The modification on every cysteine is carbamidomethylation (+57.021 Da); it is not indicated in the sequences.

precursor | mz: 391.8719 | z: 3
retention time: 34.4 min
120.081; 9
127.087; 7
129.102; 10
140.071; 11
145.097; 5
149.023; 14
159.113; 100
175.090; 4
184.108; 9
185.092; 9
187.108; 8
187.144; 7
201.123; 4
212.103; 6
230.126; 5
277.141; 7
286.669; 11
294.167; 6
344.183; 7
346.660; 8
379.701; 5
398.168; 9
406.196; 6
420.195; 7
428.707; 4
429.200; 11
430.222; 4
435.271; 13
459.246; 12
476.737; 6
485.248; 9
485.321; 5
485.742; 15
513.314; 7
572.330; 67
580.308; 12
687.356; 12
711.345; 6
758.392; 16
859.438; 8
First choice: SVQTADHRFL
Probability correct: 0.99
Close rivals: none
Mods: none
Elemental formula: C51H80N16O16
Precursor error: +0.0 ppm
Share of listed intensity explained: 60%
Bond coverage: 6 of 9
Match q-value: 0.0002
Protein match: Fascin (FSCN1, Q16658)
Protein positions: 187-196
Observed mass: 1172.594 Da
Order not shown by the fragments: S1-V2, R8-L10
Peaks accounted for:
435.271 → y3
572.330 → y4
286.669 → y4^2
687.356 → y5
344.183 → y5^2
758.392 → y6
379.701 → y6^2
859.438 → y7
430.222 → y7^2
187.108 → b2
485.248 → y8-H2O^2
485.742 → y8-NH3^2
159.113 → a2
294.167 → internal HR
120.081 → imm. F

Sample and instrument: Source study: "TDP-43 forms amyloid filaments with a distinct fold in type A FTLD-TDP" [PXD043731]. Sample: Homo sapiens. The study determines cryo-EM structures of assembled TDP-43 filaments from prefrontal cortex of individuals with type A FTLD-TDP. Mass spectrometry of the sarkosyl-insoluble, pronase-treated filament fraction was used to identify post-translational modifications of assembled TDP-43. The two runs are STAGE-tip fractions of chymotryptic digests; there is no control group. Protease: chymotrypsin. Measured on Orbitrap Eclipse (HCD).